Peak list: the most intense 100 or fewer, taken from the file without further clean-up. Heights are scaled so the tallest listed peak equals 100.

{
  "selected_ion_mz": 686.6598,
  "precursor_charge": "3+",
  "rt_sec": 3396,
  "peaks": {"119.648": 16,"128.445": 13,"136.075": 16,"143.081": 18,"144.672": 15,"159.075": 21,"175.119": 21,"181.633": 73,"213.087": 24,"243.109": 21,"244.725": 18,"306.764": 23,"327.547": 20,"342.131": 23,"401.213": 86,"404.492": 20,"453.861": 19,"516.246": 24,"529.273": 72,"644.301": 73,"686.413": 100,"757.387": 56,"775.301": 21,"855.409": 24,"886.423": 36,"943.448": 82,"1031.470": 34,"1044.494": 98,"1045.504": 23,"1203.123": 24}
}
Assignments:
1044.49 → y9
401.21 → y3
943.45 → y8
644.30 → y5
529.27 → y4
757.39 → y6
886.42 → b10
1045.50 → y9 iso1
175.12 → y1
243.11 → internal ANG
159.08 → internal AS
143.08 → b2
Best candidate: AANGASALETQTGELDQPER
Confidence: 0.90
Elemental formula: C83H136N26O35; Calculated monoisotopic mass: 2056.9661 Da; Matched intensity: 55%; Backbone bonds with an ion: 9 of 19; Residues the ladder does not order: N3-T10, G13-E14, P18-E19

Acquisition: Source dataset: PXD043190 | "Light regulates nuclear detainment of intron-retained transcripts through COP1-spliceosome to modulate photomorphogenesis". The sample originates from Arabidopsis thaliana. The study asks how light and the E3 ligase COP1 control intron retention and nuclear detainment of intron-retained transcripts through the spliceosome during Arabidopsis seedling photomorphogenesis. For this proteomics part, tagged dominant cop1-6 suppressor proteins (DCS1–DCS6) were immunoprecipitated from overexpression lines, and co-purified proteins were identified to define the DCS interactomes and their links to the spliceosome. Experimental condition: genotype: DCS2 overexpression (YFP tag); treatment: immunoprecipitation bait DCS2 (YFP tag). Protease for the digest: trypsin. The peptide ions were fragmented by HCD; the mass spectrometer was Orbitrap Fusion.